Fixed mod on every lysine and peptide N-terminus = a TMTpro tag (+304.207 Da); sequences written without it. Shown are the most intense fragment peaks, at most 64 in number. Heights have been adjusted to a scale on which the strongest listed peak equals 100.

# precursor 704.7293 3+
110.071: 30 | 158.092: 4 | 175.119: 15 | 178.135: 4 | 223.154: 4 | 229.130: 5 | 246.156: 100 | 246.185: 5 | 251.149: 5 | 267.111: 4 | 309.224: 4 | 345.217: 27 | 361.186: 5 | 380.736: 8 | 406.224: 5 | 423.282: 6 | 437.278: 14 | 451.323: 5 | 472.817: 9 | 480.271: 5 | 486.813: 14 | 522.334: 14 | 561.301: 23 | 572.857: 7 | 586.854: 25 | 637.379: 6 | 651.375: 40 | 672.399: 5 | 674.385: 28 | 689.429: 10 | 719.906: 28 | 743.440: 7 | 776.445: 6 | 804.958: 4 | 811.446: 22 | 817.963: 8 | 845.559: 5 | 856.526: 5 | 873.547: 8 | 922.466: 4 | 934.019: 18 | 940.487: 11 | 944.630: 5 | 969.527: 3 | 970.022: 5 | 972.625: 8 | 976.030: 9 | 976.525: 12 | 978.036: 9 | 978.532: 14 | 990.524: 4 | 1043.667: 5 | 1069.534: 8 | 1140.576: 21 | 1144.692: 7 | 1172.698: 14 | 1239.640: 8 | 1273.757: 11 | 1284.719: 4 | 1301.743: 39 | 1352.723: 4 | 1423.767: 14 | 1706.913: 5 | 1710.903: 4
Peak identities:
175.119: y1+ +R
246.156: y2+ +A
361.186: y3+ +D
561.301: y5+ +TV
674.385: y6+ +L
811.446: y7+ +H
406.224: y7++
940.487: y8+ +E
1069.534: y9+ +E
1140.576: y10+ +A
1239.640: y11+ +V
1352.723: y12+ +L
1423.767: y13+ +A
689.429: b3+ +RLD
345.217: b3++
380.736: b4++ +A
873.547: b5+ +L
437.278: b5++
972.625: b6+ +V
486.813: b6++
1043.667: b7+ +A
522.334: b7++
1172.698: b8+ +E
586.854: b8++
1301.743: b9+ +E
651.375: b9++
719.906: b10++ +H
776.445: b11++ +L
934.019: b14++ +TVD
969.527: b15++ +A
158.092: y1-NH3+
229.130: y2-NH3+
922.466: y8-H2O+
672.399: b3-NH3+
743.440: b4-NH3+
856.526: b5-NH3+
1284.719: b9-NH3+
817.963: b12-H2O++
845.559: a5+
944.630: a6+
223.154: int HL-CO
251.149: int HL
267.111: int EH
110.071: H immonium
970.022: b15++ isotope
Best hit: RLDALVAEEHLTVDAR
Confidence in the match: near certain
Modifications: only the fixed ones | Theoretical neutral mass: 2111.1660 Da | Error: +0.1 ppm | Cleavages seen: 12 of 15 | Source protein: ADP-sugar pyrophosphatase (NUDT5, Q9UKK9) | Protein's organism: Homo sapiens | Neutral mass: 2111.166 Da

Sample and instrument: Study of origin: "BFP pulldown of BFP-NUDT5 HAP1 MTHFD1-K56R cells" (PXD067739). This one is from Homo sapiens. Sample conditions: strain: HAP1; material: cells; genotype: MTHFD1 K56R; extract: BFP pulldown. Cleavage enzyme: trypsin. Which instrument and fragmentation? Orbitrap Fusion Lumos and HCD.